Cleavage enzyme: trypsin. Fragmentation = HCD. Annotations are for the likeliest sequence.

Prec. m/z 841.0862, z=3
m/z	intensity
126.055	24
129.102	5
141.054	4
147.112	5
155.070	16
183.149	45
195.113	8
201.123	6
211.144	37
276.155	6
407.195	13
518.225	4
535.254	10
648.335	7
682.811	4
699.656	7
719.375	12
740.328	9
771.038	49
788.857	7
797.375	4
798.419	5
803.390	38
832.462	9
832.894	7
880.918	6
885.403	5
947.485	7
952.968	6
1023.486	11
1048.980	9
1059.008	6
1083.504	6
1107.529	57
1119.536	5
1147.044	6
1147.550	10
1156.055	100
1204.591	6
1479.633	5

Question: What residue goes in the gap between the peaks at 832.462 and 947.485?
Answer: The separation is 115.023, consistent with aspartate (D) at residue mass 115.027.

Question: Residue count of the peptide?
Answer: The peptide has 23 residues.

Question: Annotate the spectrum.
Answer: 129.102 y1-18, 147.112 y1, 183.149 a2, 195.113 internal-PP, 211.144 b2, 276.155 y2, 407.195 y3, 518.225 y4-17, 535.254 y4, 648.335 y5, 719.375 y6, 771.038 y21^3, 803.390 y22^3, 832.462 y7, 947.485 y8, 1023.486 y18^2, 1059.008 y19^2, 1107.529 y20^2, 1119.536 y10, 1147.044 y21-18^2, 1147.550 y21-17^2, 1156.055 y21^2, 1204.591 y22^2

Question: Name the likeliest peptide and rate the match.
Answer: {"IPPPAPRPSVEC[Carbamidomethyl]TGDDIALQMEK": 0.99}